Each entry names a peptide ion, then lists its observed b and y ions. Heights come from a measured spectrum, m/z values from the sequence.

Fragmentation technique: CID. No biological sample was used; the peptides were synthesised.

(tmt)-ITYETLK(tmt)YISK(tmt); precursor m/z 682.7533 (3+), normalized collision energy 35
343.254/14 [b1] 376.276/10 [y1] 444.302/8 [b2] 463.308/35 [y2] 548.860/26 [y5^2]
576.392/24 [y3] 605.402/14 [y6^2] 607.365/6 [b3] 654.402/69 [b7^2] 655.926/36 [y7^2]
720.447/16 [y8^2] 735.934/34 [b8^2] 736.408/45 [b4] 739.455/34 [y4] 792.476/45 [b9^2]
801.979/25 [y9^2] 835.992/16 [b10^2] 837.456/11 [b5] 852.503/100 [y10^2] 950.540/7 [b6]
1096.713/3 [y5] 1209.797/1 [y6]

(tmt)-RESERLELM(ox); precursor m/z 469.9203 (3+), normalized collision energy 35
166.053/24 [y1] 193.639/13 [b1^2] 258.161/26 [b2^2] 279.137/16 [y2] 301.677/8 [b3^2]
366.198/34 [b4^2] 386.271/13 [b1] 444.248/29 [b5^2] 500.790/5 [b6^2] 515.314/3 [b2]
521.264/5 [y4] 565.312/87 [b7^2] 621.854/100 [b8^2] 677.365/11 [y5] 893.440/8 [y7]

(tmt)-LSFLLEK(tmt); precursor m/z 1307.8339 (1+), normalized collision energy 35
376.276/10 [y1] 430.286/9 [b2] 505.318/14 [y2] 577.355/31 [b3] 618.402/25 [y3]
690.439/61 [b4] 731.486/18 [y4] 803.523/58 [b5] 878.555/17 [y5] 932.565/100 [b6]
965.587/58 [y6]

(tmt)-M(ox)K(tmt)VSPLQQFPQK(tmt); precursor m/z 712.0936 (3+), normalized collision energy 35
301.197/8 [y3^2] 374.731/5 [y4^2] 376.276/11 [y1] 377.206/1 [b1] 417.270/3 [b3^2]
460.786/6 [b4^2] 502.790/2 [y6^2] 504.334/4 [y2] 565.854/12 [b6^2] 601.387/100 [y3]
607.858/6 [y8^2] 629.883/21 [b7^2] 651.374/2 [y9^2] 693.913/37 [b8^2] 748.456/17 [y4]
767.447/59 [b9^2] 833.532/1 [b3] 876.514/9 [y5] 879.538/6 [y11^2] 880.003/3 [b11^2]
920.564/5 [b4] 1004.573/4 [y6] 1130.701/2 [b6] 1214.709/3 [y8] 1258.759/2 [b7]
1301.741/1 [y9] 1386.818/1 [b8] 1533.886/2 [b9]

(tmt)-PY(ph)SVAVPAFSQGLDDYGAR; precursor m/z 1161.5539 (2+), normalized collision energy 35
466.241/14 [y4] 497.733/1 [y9^2] 570.253/2 [b2] 581.268/13 [y5] 657.285/3 [b3]
696.295/4 [y6] 698.828/2 [y13^2] 748.362/4 [y14^2] 756.353/14 [b4] 809.379/7 [y7]
827.390/37 [b5] 833.415/4 [y16^2] 866.400/9 [y8] 876.931/2 [y17^2] 926.459/99 [b6]
994.459/5 [y9] 998.446/4 [y18^2] 1023.511/6 [b7] 1081.491/32 [y10] 1094.548/12 [b8]
1228.559/9 [y11] 1241.617/7 [b9] 1299.596/4 [y12] 1328.649/2 [b10] 1396.649/100 [y13]
1456.708/3 [b11] 1495.718/12 [y14] 1513.729/7 [b12] 1566.755/8 [y15] 1626.813/3 [b13]
1665.823/4 [y16] 1741.840/8 [b14] 1752.855/3 [y17] 1856.867/8 [b15] 1995.885/1 [y18]

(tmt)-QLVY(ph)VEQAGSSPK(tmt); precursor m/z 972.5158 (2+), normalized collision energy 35
358.229/32 [b1] 376.276/30 [y1] 471.313/34 [b2] 473.328/100 [y2] 516.780/17 [y8^2]
560.361/26 [y3] 570.381/40 [b3] 647.393/14 [y4] 704.414/47 [y5] 737.363/3 [y11^2]
775.451/34 [y6] 793.905/3 [y12^2] 813.411/29 [b4] 903.510/26 [y7] 912.479/40 [b5]
1032.552/30 [y8] 1041.522/36 [b6] 1131.621/24 [y9] 1169.581/34 [b7] 1240.618/37 [b8]
1297.639/17 [b9] 1374.650/30 [y10] 1384.671/4 [b10] 1471.703/12 [b11] 1473.719/22 [y11]
1568.756/11 [b12] 1586.803/20 [y12]

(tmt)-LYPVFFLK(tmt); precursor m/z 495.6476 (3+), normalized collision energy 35
318.718/3 [y3^2] 343.254/6 [b1] 376.276/100 [y1] 392.252/6 [y4^2] 441.786/10 [y5^2]
489.360/61 [y2] 506.318/45 [b2] 603.370/16 [b3] 636.428/45 [y3] 702.439/45 [b4]
783.497/19 [y4] 849.507/6 [b5] 979.618/13 [y6]

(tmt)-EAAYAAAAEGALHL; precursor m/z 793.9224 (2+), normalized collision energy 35
269.161/17 [y2] 359.213/4 [b1] 382.245/6 [y3] 430.250/4 [b2] 453.282/2 [y4]
462.251/2 [y10^2] 501.287/7 [b3] 510.303/12 [y5] 543.783/2 [y11^2] 579.301/5 [y12^2]
614.820/7 [y13^2] 639.346/10 [y6] 664.350/55 [b4] 710.383/10 [y7] 728.375/100 [b13^2]
735.387/27 [b5] 781.420/10 [y8] 806.425/15 [b6] 852.457/6 [y9] 877.462/21 [b7]
923.495/5 [y10] 948.499/20 [b8] 1077.541/22 [b9] 1086.558/5 [y11] 1134.563/8 [b10]
1157.595/3 [y12] 1205.600/30 [b11] 1228.632/3 [y13] 1318.684/43 [b12]

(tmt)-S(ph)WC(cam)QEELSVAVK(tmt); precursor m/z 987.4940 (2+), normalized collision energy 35
376.276/100 [y1] 397.169/12 [b1] 423.287/1 [y6^2] 475.344/39 [y2] 546.381/70 [y3]
552.329/2 [y8^2] 583.248/2 [b2] 616.358/6 [y9^2] 645.450/41 [y4] 732.482/59 [y5]
743.279/10 [b3] 789.413/7 [y11^2] 845.566/52 [y6] 871.337/48 [b4] 974.608/19 [y7]
1000.380/16 [b5] 1103.651/21 [y8] 1129.422/28 [b6] 1231.710/31 [y9] 1242.506/34 [b7]
1329.538/3 [b8] 1391.740/17 [y10] 1428.607/7 [b9] 1499.644/18 [b10] 1577.819/37 [y11]
1598.712/32 [b11]

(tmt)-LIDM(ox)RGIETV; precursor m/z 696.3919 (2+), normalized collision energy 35
343.254/8 [b1] 437.755/3 [b5^2] 456.338/4 [b2] 522.807/3 [b7^2] 571.365/100 [b3]
587.329/23 [b8^2] 637.852/10 [b9^2] 674.383/6 [y6] 821.419/59 [y7] 874.502/1 [b5]
936.445/3 [y8] 1049.530/4 [y9] 1173.650/2 [b8]

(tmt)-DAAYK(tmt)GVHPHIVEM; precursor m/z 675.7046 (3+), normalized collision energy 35
345.197/4 [b1] 378.169/3 [y3] 491.253/1 [y4] 532.811/8 [b6^2] 582.345/69 [b7^2]
628.312/9 [y5] 650.874/100 [b8^2] 699.401/3 [b9^2] 725.365/24 [y6] 767.930/18 [b10^2]
769.921/1 [y11^2] 824.472/6 [b11^2] 840.958/6 [y13^2] 862.424/3 [y7] 874.006/5 [b12^2]
938.528/1 [b13^2] 1163.682/1 [b7]

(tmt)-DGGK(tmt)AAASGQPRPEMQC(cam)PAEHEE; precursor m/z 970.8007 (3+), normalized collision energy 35
345.197/8 [b1] 414.162/10 [y3] 444.271/2 [b5^2] 459.240/1 [b3] 479.790/3 [b6^2]
515.308/3 [b7^2] 543.205/4 [y4] 558.824/2 [b8^2] 565.716/2 [y9^2] 587.335/2 [b9^2]
614.242/1 [y5] 651.364/7 [b10^2] 699.891/1 [b11^2] 711.294/15 [y6] 756.814/2 [y12^2]
777.941/9 [b12^2] 805.340/8 [y13^2] 816.498/4 [b4] 826.468/2 [b13^2] 869.370/24 [y14^2]
871.325/6 [y7] 887.535/3 [b5] 890.989/26 [b14^2] 941.396/5 [y16^2] 956.509/4 [b15^2]
958.572/3 [b6] 999.384/2 [y8] 1012.433/9 [y18^2] 1020.538/11 [b16^2] 1029.609/3 [b7]
1047.952/4 [y19^2] 1100.554/13 [b17^2] 1116.641/2 [b8] 1130.424/5 [y9] 1149.080/2 [b18^2]
1173.663/1 [b9] 1184.599/28 [b19^2] 1226.581/3 [y20^2] 1249.120/100 [b20^2] 1255.092/2 [y21^2]
1283.602/24 [y22^2] 1301.721/7 [b10] 1317.650/2 [b21^2] 1356.520/4 [y11] 1609.673/3 [y13]

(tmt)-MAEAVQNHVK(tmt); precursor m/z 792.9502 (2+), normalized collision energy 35
361.211/34 [b1] 376.276/100 [y1] 432.248/30 [b2] 475.344/69 [y2] 477.290/2 [y6^2]
512.809/4 [y7^2] 555.782/14 [b8^2] 561.290/91 [b3] 577.330/3 [y8^2] 605.316/8 [b9^2]
612.403/61 [y3] 632.328/84 [b4] 726.446/47 [y4] 731.396/81 [b5] 854.505/33 [y5]
859.455/56 [b6] 953.573/44 [y6] 973.497/58 [b7] 1024.610/67 [y7] 1110.556/69 [b8]
1153.653/24 [y8] 1209.625/52 [b9] 1224.690/39 [y9]